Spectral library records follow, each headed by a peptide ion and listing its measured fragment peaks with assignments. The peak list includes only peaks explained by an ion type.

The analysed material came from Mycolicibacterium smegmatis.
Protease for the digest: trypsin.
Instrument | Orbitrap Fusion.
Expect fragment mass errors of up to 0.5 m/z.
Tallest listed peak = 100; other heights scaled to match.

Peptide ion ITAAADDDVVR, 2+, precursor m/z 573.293
931.5 (100) = y9
860.5 (55) = y8
789.5 (47) = y7
197.2 (46) = b2-H2O
718.3 (40) = y6
187.1 (39) = a2
175.3 (38) = y1
1032.5 (36) = y10
268.2 (29) = b3-H2O
488.3 (28) = y4
215.1 (27) = b2
932.6 (23) = y9 M+1
603.3 (23) = y5
373.2 (21) = y3
790.5 (11) = y7 M+1
564.2 (8) = precursor-H2O++
719.3 (8) = y6 M+1
1033.6 (7) = y10 M+1
286.1 (7) = b3
861.5 (7) = y8 M+1
604.2 (6) = y5 M+1
157.1 (6) = y1-H2O
489.2 (5) = y4 M+1
1014.5 (2) = y10-H2O
Confidence in the match: almost certain, 99%

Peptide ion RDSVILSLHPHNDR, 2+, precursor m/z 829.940
175.1 (100) = y1
1021.7 (45) = b9
638.4 (39) = y5
820.9 (31) = precursor-H2O++
272.2 (28) = b2
884.6 (15) = b8
157.1 (14) = y1-H2O
621.4 (13) = y5-NH3
975.5 (13) = y8
1022.6 (13) = b9 M+1
1387.8 (12) = y12
742.9 (12) = b13++ or y13-H2O++
1484.9 (11) = b13
255.2 (11) = b2-NH3
993.6 (9) = a9
775.4 (9) = y6
129.1 (8) = a1
1004.6 (8) = b9-NH3
387.3 (8) = y3-NH3
639.4 (8) = y5 M+1
440.4 (7) = b4-H2O
359.2 (7) = b3
1201.7 (7) = y10
1088.6 (6) = y9
342.1 (6) = b3-NH3
571.4 (6) = b5
1300.7 (6) = y11
541.3 (5) = y4
1005.6 (5) = b9-NH3 M+1
1388.8 (5) = y12 M+1
1502.8 (4) = y13
958.5 (4) = y8-NH3
885.6 (4) = b8 M+1
1255.8 (4) = b11
1118.7 (4) = b10
888.5 (3) = y7
1089.7 (3) = y9 M+1
Confidence in the match: almost certain, 99%

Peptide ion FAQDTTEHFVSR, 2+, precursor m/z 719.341
645.7 (100) = y11++
175.2 (74) = y1
1091.6 (62) = y9
710.6 (50) = precursor-H2O++
976.5 (46) = y8
508.4 (44) = y4
875.4 (36) = y7
1092.6 (34) = y9 M+1
244.2 (31) = y2-H2O
262.2 (31) = y2
191.2 (30) = a2
774.4 (26) = y6
876.4 (25) = y7 M+1
219.1 (23) = b2
563.4 (22) = b5
977.5 (18) = y8 M+1
775.5 (16) = y6 M+1
1219.6 (11) = y10
1060.6 (10) = b9-NH3
1220.6 (10) = y10 M+1
1263.6 (10) = b11
1264.5 (7) = b11 M+1
Confidence in the match: almost certain, 99%

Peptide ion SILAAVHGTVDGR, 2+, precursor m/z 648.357
232.1 (100) = y2
173.1 (81) = a2
741.4 (80) = y7
604.3 (63) = y6
201.1 (54) = b2
840.4 (52) = y8
175.1 (46) = y1
911.5 (43) = y9
314.2 (40) = b3
548.3 (38) = y11++
639.3 (38) = precursor-H2O++
982.6 (37) = y10
456.2 (37) = b5 or y9++
1095.6 (36) = y11
371.2 (31) = y7++
385.2 (30) = b4
296.2 (22) = b3-H2O
742.4 (20) = y7 M+1
214.2 (18) = y2-H2O
1096.7 (18) = y11 M+1
420.7 (17) = y8++
1103.6 (16) = b12-H2O
492.0 (15) = y10++
983.6 (14) = y10 M+1
183.2 (14) = b2-H2O
438.3 (14) = b5-H2O
Confidence in the match: almost certain, 99%

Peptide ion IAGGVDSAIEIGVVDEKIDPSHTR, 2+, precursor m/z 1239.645
597.3 (100) = y5
175.2 (20) = y1
671.4 (18) = b8
598.3 (17) = y5 M+1
712.4 (12) = y6
1082.6 (10) = y9
653.4 (9) = b8-H2O
1147.9 (8) = y22++
913.5 (8) = b10
1197.7 (7) = y10
1296.7 (7) = y11
1452.8 (7) = y13
299.2 (7) = b4
713.4 (6) = y6 M+1
825.5 (5) = y7
396.3 (5) = y3-NH3
572.4 (5) = a7
953.5 (5) = y8
1064.6 (5) = y9-H2O
672.3 (4) = b8 M+1
1198.7 (4) = y10 M+1
1180.6 (4) = y10-NH3
276.2 (4) = y2
185.1 (4) = b2
214.1 (3) = a3
784.5 (3) = b9
1297.7 (3) = y11 M+1
242.2 (3) = b3
Confidence in the match: almost certain, 99%

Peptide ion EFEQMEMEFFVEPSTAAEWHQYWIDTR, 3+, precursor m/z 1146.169
276.2 (100) = y2
931.2 (49) = y15++ or b15++
249.2 (43) = a2
259.1 (38) = b2-H2O or y2-NH3
690.3 (31) = y5
516.2 (25) = b4-H2O
175.1 (25) = y1
388.2 (24) = b3-H2O
391.2 (23) = y3
995.7 (22) = y16++
406.2 (20) = b3
1118.7 (19) = y18++
794.3 (19) = b6
159.0 (15) = imm. W
853.5 (15) = y6
981.5 (14) = y7
136.1 (14) = imm. Y
120.2 (14) = imm. F
691.3 (13) = y5 M+1
1045.1 (13) = y17++
1054.4 (9) = b8
Confidence in the match: almost certain, 99%